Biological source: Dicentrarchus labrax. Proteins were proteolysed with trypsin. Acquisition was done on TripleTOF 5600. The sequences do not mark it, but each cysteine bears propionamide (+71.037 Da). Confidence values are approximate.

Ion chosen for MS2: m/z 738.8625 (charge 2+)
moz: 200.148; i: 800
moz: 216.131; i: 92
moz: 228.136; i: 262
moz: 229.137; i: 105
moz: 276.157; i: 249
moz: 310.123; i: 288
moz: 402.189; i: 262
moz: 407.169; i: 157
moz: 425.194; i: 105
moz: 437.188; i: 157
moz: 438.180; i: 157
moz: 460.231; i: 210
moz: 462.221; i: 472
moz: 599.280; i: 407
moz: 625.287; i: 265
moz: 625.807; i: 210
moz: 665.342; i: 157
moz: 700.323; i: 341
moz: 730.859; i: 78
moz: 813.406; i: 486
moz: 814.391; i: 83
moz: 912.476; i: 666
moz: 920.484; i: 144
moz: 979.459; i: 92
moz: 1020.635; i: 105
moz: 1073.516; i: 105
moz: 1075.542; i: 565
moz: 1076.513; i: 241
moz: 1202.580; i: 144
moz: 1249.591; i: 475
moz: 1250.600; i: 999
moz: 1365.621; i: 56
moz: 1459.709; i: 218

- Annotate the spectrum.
  276.157 → y2 +EK
462.221 → y4 +GE
599.280 → y5 +H
700.323 → y6 +T
813.406 → y7 +I
912.476 → y8 +V
1075.542 → y9 +Y
1249.591 → y10 +C
625.287 → y10^2+
228.136 → b2 +NI
437.188 → internal CYV

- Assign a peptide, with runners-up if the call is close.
  NICYVITHGEEK (99%)

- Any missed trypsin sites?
  It has none.

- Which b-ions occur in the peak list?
  b2.

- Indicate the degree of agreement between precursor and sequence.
  The calculated m/z equals 738.8612; accordingly, the error equals +1.7 ppm.

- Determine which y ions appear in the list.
  y2, y4, y5, y6, y7, y8, y9 and y10.